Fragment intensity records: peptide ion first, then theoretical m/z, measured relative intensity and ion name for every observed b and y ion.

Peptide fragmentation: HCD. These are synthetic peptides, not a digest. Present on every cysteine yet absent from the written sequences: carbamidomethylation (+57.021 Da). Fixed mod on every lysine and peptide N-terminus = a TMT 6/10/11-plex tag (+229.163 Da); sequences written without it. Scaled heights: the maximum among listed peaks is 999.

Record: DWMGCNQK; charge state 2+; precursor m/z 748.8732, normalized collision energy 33
345.197;999 [b1]
835.429;500 [y5]
1152.549;420 [y7]
531.276;370 [b2]
376.276;290 [y1]
966.470;290 [y6]
662.317;250 [b3]
618.377;170 [y3]
504.334;130 [y2]
778.408;120 [y4]
719.338;110 [b4]
879.369;110 [b5]
993.412;110 [b6]
1121.471;110 [b7]
576.778;20 [y7(2+)]

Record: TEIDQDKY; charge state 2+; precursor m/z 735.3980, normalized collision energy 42
460.260;999 [b2]
688.371;939 [b4]
539.339;819 [y2]
931.457;539 [b6]
331.218;340 [b1]
782.425;270 [y4]
573.345;230 [b3]
654.366;200 [y3]
897.452;190 [y5]
816.430;140 [b5]
1010.536;90 [y6]
1139.578;50 [y7]
644.861;30 [b7(2+)]

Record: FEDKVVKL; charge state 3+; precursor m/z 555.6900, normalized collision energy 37
522.881;999 [y5(2+)]
621.308;579 [b3]
489.360;240 [y2]
588.855;230 [b6(2+)]
539.321;220 [b5(2+)]
644.916;200 [y7(2+)]
588.428;190 [y3]
580.394;170 [y6(2+)]
489.787;160 [b4(2+)]
377.239;140 [b1]
506.281;140 [b2]
687.497;100 [y4]
978.566;20 [b4]
1077.635;20 [b5]

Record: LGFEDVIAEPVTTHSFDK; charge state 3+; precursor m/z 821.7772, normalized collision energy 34
725.403;999 [y4]
890.482;879 [b6]
1203.646;829 [b9]
630.843;779 [y9(2+)]
791.414;739 [b5]
862.462;509 [y5]
376.276;500 [y1]
431.735;480 [y5(2+)]
1003.566;430 [b7]
638.371;420 [y3]
1074.603;390 [b8]
1260.679;300 [y9]
1064.557;260 [y7]
532.782;240 [y7(2+)]
491.303;230 [y2]
963.510;230 [y6]
482.258;160 [y6(2+)]
676.387;100 [b4]
343.254;80 [b1]
547.344;80 [b3]
913.480;80 [b15(2+)]
1163.626;70 [y8]
730.883;60 [y11(2+)]
869.964;60 [b14(2+)]
1399.767;60 [b11]
363.205;40 [y4(2+)]
400.276;40 [b2]
695.364;40 [y10(2+)]
836.959;40 [y13(2+)]
1044.528;40 [b17(2+)]
582.317;30 [y8(2+)]
787.425;30 [y12(2+)]
1460.758;30 [y11]
1389.721;20 [y10]
1601.862;20 [b13]

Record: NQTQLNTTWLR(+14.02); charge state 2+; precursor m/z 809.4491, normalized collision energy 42
189.135;999 [y1]
344.213;549 [b1]
701.378;350 [b4]
472.272;310 [b2]
573.319;250 [b3]
814.462;150 [b5]
928.505;120 [b6]
302.219;70 [y2]
488.298;70 [y3]
804.436;50 [y6]
1029.553;50 [b7]
589.346;40 [y4]
917.520;40 [y7]

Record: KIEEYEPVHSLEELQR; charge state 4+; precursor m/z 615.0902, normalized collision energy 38
625.855;999 [b6(2+)]
674.382;679 [b7(2+)]
874.463;390 [y7]
561.334;370 [b5(2+)]
479.802;360 [b4(2+)]
723.916;290 [b8(2+)]
787.431;160 [y6]
175.119;150 [y1]
506.265;140 [y8(2+)]
545.304;120 [y4]
415.281;100 [b3(2+)]
416.262;100 [y3]
1011.522;90 [y8]
557.643;70 [b10(3+)]
294.218;50 [b1(2+)]
528.633;40 [b9(3+)]
303.178;30 [y2]
350.760;30 [b2(2+)]
638.352;30 [b12(3+)]
1250.703;30 [b6]
587.428;20 [b1]
604.325;20 [y10(2+)]
681.366;20 [b13(3+)]
958.597;20 [b4]
1110.590;20 [y9]
1207.643;20 [y10]
761.747;10 [b15(3+)]
1121.661;10 [b5]

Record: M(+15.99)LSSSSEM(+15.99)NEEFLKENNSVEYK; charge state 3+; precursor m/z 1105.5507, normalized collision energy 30
539.339;999 [y2]
376.276;938 [y1]
1052.521;938 [b14(2+)]
915.014;918 [y11(2+)]
1211.611;836 [y8]
1082.568;754 [y7]
668.382;652 [y3]
784.938;591 [y9(2+)]
841.480;530 [y10(2+)]
377.206;510 [b1]
854.482;469 [y5]
979.535;449 [y12(2+)]
968.525;428 [y6]
1470.188;428 [b21(2+)]
490.290;408 [b2]
1174.596;408 [y15(2+)]
1469.723;387 [y21(2+)]
1369.665;367 [y19(2+)]
1413.181;326 [y20(2+)]
967.460;306 [b7]
1282.633;306 [y17(2+)]
1324.135;306 [b19(2+)]
1117.042;285 [b15(2+)]
1274.601;265 [b18(2+)]
577.322;245 [b3]
751.386;245 [b5]
1326.149;245 [y18(2+)]
1568.868;245 [y9]
767.450;224 [y4]
1101.078;224 [y14(2+)]
1231.085;224 [b17(2+)]
1044.057;204 [y13(2+)]
1388.656;204 [b20(2+)]
664.354;184 [b4]
1239.117;184 [y16(2+)]
1174.063;163 [b16(2+)]
838.418;143 [b6]

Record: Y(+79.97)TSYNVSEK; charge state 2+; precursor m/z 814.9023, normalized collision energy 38
376.276;999 [y1]
592.350;949 [y3]
473.200;659 [b1]
938.386;480 [b5]
505.318;350 [y2]
691.419;310 [y4]
805.462;310 [y5]
1037.454;300 [b6]
574.248;260 [b2]
1156.605;220 [y8]
661.280;180 [b3]
824.343;180 [b4]
968.525;180 [y6]
1055.557;160 [y7]
1253.529;100 [b8]

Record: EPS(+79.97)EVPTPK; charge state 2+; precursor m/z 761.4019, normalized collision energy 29
359.213;999 [b1]
671.429;719 [y4]
473.328;559 [y2]
851.375;180 [b5]
770.497;110 [y5]
899.540;80 [y6]
1163.591;70 [y8]
376.276;60 [y1]
582.299;40 [y8(2+)]
336.218;30 [y4(2+)]
456.266;30 [b2]
574.376;20 [y3]
1049.475;20 [b7]
623.264;10 [b3]

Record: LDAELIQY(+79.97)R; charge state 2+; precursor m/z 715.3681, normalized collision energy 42
658.361;999 [b4]
458.281;669 [b2]
771.445;609 [b5]
175.119;519 [y1]
972.455;360 [y7]
343.254;250 [b1]
529.318;230 [b3]
772.375;170 [y5]
884.529;160 [b6]
418.149;140 [y2]
546.207;120 [y3]
1087.482;110 [y8]
1255.617;70 [b8]
1012.588;40 [b7]
901.418;20 [y6]

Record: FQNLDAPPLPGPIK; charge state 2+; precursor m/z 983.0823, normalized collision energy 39
740.487;999 [y5]
847.451;869 [b5]
918.488;410 [b6]
376.276;390 [y1]
1047.676;260 [y8]
619.340;250 [b3]
586.413;220 [y3]
377.239;190 [b1]
505.297;180 [b2]
643.434;130 [y4]
732.424;110 [b4]
1015.541;90 [b7]
524.342;80 [y8(2+)]
950.624;80 [y7]
1225.678;60 [b9]
853.571;50 [y6]
1118.714;50 [y9]
489.360;20 [y2]
1233.740;20 [y10]
1112.594;10 [b8]

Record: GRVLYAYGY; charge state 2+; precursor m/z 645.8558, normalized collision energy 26
555.319;999 [b8(2+)]
526.808;989 [b7(2+)]
239.103;699 [y2]
445.276;639 [b6(2+)]
889.546;619 [b6]
1052.609;440 [b7]
182.081;400 [y1]
402.166;350 [y3]
409.758;220 [b5(2+)]
1109.630;220 [b8]
818.509;170 [b5]
655.445;120 [b4]
328.226;90 [b4(2+)]
636.266;90 [y5]

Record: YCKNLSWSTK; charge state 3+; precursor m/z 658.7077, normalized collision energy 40
564.355;999 [y3]
376.276;899 [y1]
512.786;799 [b4(2+)]
837.467;779 [y5]
612.844;599 [b6(2+)]
750.435;589 [y4]
569.328;450 [b5(2+)]
477.323;440 [y2]
393.234;360 [b1]
791.445;260 [y9(2+)]
1024.565;250 [b4]
950.551;210 [y6]
553.264;200 [b2]
1064.594;180 [y7]
749.400;170 [b8(2+)]
1224.681;170 [b6]
705.884;140 [b7(2+)]
455.765;130 [b3(2+)]
711.429;130 [y8(2+)]
1137.649;90 [b5]
799.924;70 [b9(2+)]